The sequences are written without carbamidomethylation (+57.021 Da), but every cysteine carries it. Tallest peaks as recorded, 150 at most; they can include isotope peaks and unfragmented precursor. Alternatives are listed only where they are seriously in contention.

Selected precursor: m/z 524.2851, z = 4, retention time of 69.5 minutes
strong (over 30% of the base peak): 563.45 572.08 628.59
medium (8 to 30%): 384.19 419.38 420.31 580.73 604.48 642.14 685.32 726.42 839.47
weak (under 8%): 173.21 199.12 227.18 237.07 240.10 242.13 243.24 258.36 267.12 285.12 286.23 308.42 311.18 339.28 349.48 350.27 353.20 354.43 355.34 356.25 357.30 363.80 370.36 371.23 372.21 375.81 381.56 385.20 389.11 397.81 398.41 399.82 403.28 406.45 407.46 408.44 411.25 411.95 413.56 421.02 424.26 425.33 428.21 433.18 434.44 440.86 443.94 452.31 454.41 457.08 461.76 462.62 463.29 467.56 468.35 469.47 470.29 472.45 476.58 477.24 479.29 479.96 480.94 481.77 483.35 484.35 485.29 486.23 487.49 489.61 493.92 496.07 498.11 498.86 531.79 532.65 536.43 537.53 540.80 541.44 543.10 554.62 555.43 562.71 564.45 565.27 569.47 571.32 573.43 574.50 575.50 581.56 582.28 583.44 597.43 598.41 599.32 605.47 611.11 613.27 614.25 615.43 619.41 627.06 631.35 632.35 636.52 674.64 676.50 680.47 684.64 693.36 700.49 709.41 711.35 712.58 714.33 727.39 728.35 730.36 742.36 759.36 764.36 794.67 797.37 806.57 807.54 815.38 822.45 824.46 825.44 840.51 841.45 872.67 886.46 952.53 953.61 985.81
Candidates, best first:
* KELLGGQLLQGAATSKDVHE	secure
Chemical formula: C90H152N26O31
Theoretical neutral mass: 2093.1117 Da
Mass error: -0.2 ppm
Share of listed intensity explained: 43%
Cleavages seen: 10 of 19
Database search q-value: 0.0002
Species: Schizosaccharomyces pombe
Neutral mass: 2093.111 Da
Order not fixed by the main ion series: K1-L3, Q10-G11, A12-D17, H19-E20
Marked peaks: 285.12 [y2] | 371.23 [b3] | 372.21 [b3 13C] | 384.19 [y3] | 385.20 [y3 13C] | 419.38 [y12+++] | 479.29 [y9++] | 484.35 [b4] | 541.44 [b5] | 572.08 [y11++] | 598.41 [b6] | 599.32 [b6 13C] | 628.59 [y12++] | 685.32 [y13++] | 726.42 [b7] | 727.39 [b7 13C] | 839.47 [b8] | 840.51 [b8 13C]

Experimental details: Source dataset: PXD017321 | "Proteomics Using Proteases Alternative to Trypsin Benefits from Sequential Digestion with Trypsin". The sample under study is from Schizosaccharomyces pombe OY26. Instrument: LTQ Orbitrap Elite, CID. Fragments were measured at unit resolution, so match them within 0.5 m/z.